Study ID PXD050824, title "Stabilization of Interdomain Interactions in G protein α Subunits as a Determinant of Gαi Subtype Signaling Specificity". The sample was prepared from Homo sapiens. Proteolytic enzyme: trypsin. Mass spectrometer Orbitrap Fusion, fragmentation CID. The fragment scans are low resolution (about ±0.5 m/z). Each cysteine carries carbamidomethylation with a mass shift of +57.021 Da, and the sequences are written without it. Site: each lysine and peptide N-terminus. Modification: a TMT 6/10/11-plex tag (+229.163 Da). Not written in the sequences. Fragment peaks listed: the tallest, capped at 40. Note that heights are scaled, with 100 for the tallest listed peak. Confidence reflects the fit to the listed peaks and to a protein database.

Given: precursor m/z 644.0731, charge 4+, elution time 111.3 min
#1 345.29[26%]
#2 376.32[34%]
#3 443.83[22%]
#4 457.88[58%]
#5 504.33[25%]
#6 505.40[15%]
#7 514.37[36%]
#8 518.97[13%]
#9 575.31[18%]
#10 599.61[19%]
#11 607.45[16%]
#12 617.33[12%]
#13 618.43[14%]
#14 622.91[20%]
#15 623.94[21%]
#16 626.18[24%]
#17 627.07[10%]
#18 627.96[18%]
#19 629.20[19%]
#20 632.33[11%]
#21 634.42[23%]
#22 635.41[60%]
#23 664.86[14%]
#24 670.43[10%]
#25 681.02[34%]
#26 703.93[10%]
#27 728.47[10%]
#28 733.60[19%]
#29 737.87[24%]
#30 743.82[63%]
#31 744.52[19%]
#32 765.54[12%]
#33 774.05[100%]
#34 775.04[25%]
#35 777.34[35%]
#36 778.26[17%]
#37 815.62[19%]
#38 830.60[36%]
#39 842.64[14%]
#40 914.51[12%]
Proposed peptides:
* DPGYDHLWDETLSSSHQK (confidence 99%)
Mods: only the fixed ones | Elemental formula: C108[13C]8H171N27[15N]2O37 | Monoisotopic mass: 2572.2600 Da | Precursor mass error: +1.3 ppm | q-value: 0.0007 | Protein match: Pleckstrin homology domain-containing family N member 1 (PLEKHN1, Q494U1) | Protein positions: 577-594 | Neutral mass: 2572.263 Da | Residues whose order the peaks leave open: P2-D5, E10-S13, S15-H16
Ions assigned:
376.32 → y1
504.33 → y2
728.47 → y4
815.62 → y5
681.02 → y10²⁺
774.05 → y11²⁺
830.60 → y12²⁺
743.82 → y17³⁺
345.29 → b1
777.34 → b5
914.51 → b6
457.88 → b6²⁺
514.37 → b7²⁺
607.45 → b8²⁺
664.86 → b9²⁺
733.60 → b17³⁺
778.26 → b5 isotope